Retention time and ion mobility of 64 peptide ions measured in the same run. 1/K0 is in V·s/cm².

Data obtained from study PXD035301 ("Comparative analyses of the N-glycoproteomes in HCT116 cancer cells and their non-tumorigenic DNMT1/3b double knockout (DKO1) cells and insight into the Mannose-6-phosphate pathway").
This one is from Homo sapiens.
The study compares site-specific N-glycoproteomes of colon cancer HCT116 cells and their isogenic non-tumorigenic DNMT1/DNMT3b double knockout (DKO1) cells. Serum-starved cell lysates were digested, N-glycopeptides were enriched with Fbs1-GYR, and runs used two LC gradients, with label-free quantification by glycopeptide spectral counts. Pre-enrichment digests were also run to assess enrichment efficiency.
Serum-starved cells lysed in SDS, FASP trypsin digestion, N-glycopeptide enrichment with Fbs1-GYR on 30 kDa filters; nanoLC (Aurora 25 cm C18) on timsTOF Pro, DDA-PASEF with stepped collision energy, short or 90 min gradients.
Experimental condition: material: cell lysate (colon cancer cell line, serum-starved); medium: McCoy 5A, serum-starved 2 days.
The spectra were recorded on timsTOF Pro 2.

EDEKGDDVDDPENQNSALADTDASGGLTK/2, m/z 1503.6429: 23.8 min, 1/K0 1.363
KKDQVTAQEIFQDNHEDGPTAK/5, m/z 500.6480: 17.3 min, 1/K0 0.820
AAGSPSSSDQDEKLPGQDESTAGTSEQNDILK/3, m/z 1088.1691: 24.0 min, 1/K0 1.057
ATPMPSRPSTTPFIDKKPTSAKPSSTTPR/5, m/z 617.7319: 17.6 min, 1/K0 0.928
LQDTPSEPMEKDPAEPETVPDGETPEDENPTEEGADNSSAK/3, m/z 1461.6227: 27.0 min, 1/K0 1.198
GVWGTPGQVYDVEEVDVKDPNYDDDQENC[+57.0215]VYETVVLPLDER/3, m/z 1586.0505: 48.3 min, 1/K0 1.260
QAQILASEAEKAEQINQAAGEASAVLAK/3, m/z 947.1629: 39.0 min, 1/K0 1.207
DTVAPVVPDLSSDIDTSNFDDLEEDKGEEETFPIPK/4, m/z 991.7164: 48.8 min, 1/K0 1.126
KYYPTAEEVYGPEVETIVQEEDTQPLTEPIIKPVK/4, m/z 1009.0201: 44.1 min, 1/K0 1.085
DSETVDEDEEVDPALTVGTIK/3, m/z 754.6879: 36.9 min, 1/K0 0.979
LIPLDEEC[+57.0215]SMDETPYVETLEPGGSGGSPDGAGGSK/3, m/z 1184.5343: 42.6 min, 1/K0 1.121
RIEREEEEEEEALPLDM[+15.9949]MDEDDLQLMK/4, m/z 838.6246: 39.1 min, 1/K0 0.844
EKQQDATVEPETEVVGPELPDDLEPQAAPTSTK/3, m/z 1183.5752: 36.2 min, 1/K0 1.123
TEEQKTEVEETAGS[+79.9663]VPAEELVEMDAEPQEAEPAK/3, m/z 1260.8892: 37.6 min, 1/K0 1.147
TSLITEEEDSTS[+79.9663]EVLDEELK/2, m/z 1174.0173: 44.6 min, 1/K0 1.260
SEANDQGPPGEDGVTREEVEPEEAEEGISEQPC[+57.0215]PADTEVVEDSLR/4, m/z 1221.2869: 36.8 min, 1/K0 1.096
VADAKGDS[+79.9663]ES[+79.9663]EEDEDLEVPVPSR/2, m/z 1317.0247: 32.3 min, 1/K0 1.247
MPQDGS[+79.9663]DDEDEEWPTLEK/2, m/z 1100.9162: 35.1 min, 1/K0 1.188
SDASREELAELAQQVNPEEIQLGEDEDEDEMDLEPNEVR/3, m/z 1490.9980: 46.0 min, 1/K0 1.236
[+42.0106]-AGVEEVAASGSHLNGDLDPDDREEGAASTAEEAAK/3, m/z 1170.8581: 33.2 min, 1/K0 1.181
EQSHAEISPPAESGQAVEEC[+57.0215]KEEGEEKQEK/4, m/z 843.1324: 15.2 min, 1/K0 1.035
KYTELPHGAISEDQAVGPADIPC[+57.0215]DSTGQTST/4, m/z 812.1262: 30.1 min, 1/K0 0.855
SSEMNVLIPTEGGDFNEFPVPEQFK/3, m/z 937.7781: 49.1 min, 1/K0 0.986
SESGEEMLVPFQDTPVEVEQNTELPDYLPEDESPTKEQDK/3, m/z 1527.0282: 47.0 min, 1/K0 1.231
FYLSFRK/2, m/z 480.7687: 21.0 min, 1/K0 0.822
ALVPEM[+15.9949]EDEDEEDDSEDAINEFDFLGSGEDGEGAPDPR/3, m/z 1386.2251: 47.5 min, 1/K0 1.176
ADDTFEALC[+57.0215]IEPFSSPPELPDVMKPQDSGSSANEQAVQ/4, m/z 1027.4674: 49.9 min, 1/K0 1.016
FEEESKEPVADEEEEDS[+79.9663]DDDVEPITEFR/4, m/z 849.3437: 35.4 min, 1/K0 0.953
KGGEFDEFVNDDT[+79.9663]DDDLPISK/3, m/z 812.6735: 38.0 min, 1/K0 0.937
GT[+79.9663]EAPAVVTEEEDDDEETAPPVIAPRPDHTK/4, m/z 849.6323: 30.0 min, 1/K0 0.944
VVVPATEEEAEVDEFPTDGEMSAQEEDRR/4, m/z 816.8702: 33.5 min, 1/K0 1.037
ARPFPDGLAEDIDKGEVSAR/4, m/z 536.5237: 29.1 min, 1/K0 0.829
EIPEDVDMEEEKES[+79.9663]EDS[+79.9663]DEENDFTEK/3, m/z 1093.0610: 33.1 min, 1/K0 1.021
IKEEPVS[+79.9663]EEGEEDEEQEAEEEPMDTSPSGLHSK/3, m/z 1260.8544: 25.0 min, 1/K0 1.082
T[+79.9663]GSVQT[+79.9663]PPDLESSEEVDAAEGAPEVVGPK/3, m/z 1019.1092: 40.7 min, 1/K0 1.132
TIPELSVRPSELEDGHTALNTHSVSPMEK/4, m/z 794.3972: 31.4 min, 1/K0 0.983
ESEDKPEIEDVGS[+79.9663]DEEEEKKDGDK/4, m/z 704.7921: 14.8 min, 1/K0 0.849
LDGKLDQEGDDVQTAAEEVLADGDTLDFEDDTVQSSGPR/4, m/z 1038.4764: 47.8 min, 1/K0 1.093
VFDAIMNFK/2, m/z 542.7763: 36.7 min, 1/K0 0.867
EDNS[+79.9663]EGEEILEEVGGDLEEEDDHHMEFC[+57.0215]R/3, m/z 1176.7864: 45.0 min, 1/K0 1.086
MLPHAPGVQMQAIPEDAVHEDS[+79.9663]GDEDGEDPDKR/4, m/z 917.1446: 30.3 min, 1/K0 1.004
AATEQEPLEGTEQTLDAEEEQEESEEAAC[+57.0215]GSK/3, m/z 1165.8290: 32.5 min, 1/K0 1.088
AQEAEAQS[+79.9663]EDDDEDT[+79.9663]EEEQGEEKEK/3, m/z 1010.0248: 13.2 min, 1/K0 0.976
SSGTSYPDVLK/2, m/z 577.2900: 21.1 min, 1/K0 0.870
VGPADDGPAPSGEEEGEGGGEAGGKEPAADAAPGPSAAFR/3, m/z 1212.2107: 25.2 min, 1/K0 1.086
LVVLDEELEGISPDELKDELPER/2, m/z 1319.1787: 45.7 min, 1/K0 1.400
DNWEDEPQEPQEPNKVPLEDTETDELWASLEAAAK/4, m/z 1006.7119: 48.9 min, 1/K0 1.045
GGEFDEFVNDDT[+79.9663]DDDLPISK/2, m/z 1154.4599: 42.6 min, 1/K0 1.218
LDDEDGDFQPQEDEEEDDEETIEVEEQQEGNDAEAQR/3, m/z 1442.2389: 33.5 min, 1/K0 1.176
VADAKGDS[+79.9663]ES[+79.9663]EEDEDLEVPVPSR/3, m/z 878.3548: 32.3 min, 1/K0 0.914
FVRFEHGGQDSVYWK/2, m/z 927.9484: 23.2 min, 1/K0 1.112
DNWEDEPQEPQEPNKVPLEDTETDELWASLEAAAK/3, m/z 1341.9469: 48.9 min, 1/K0 1.201
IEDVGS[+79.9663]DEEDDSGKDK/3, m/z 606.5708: 11.7 min, 1/K0 0.840
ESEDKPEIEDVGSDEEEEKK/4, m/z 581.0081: 14.7 min, 1/K0 0.858
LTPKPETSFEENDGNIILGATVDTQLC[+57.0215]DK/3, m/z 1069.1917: 38.7 min, 1/K0 1.085
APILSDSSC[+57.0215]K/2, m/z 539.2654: 12.8 min, 1/K0 0.852
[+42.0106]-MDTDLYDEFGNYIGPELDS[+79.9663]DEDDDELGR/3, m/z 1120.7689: 53.0 min, 1/K0 1.092
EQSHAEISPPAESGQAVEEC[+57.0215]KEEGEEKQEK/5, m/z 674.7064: 15.2 min, 1/K0 0.951
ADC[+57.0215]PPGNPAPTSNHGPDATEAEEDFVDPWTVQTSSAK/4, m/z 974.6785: 36.9 min, 1/K0 1.027
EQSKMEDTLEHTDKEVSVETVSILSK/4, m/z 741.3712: 35.1 min, 1/K0 0.993
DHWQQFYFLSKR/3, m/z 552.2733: 30.6 min, 1/K0 0.802
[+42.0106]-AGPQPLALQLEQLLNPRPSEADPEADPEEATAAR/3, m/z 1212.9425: 51.2 min, 1/K0 1.192
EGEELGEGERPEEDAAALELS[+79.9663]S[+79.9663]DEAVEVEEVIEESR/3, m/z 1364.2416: 50.1 min, 1/K0 1.139
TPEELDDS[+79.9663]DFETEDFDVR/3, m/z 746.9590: 40.2 min, 1/K0 0.951